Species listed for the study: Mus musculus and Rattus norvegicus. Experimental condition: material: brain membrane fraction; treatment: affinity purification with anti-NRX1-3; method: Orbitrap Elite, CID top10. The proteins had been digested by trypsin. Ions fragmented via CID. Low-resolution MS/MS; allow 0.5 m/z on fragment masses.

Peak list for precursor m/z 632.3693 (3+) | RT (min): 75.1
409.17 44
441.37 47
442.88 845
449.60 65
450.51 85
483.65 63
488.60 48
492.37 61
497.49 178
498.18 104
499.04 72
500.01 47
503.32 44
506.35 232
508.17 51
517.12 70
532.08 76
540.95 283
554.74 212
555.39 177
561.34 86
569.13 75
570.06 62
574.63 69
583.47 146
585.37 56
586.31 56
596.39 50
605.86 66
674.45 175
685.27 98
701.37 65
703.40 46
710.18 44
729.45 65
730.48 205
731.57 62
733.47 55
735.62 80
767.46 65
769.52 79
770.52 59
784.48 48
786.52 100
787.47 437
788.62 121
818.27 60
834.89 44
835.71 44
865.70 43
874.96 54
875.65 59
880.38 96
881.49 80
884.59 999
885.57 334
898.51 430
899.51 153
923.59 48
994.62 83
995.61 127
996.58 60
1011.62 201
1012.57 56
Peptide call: QPSITTGVNIPIITELAK
Match confidence: secure
Competing matches: n/a
Mods: none; Formula: C85H147N21O27; Error: +4.5 ppm; Share of listed intensity explained: 60%; Bond coverage: 9 of 17; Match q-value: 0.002; Residues whose order the peaks leave open: Q1-P2, S3-I4, T5-G7, T14-K18
Explained peaks: 442.88 y8^2 | 497.49 b10-H2O^2 | 506.35 b10^2 | 554.74 b11^2 | 561.34 y5 | 605.86 y11^2 | 674.45 y6 | 685.27 y13^2 or b7 | 735.62 y14^2 | 767.46 b8-NH3 | 769.52 y7-H2O | 784.48 b8 | 787.47 y7 | 788.62 y7+i | 835.71 y16^2 | 884.59 y8 | 885.57 y8+i | 898.51 b9 | 899.51 b9+i | 1011.62 b10 | 1012.57 b10+i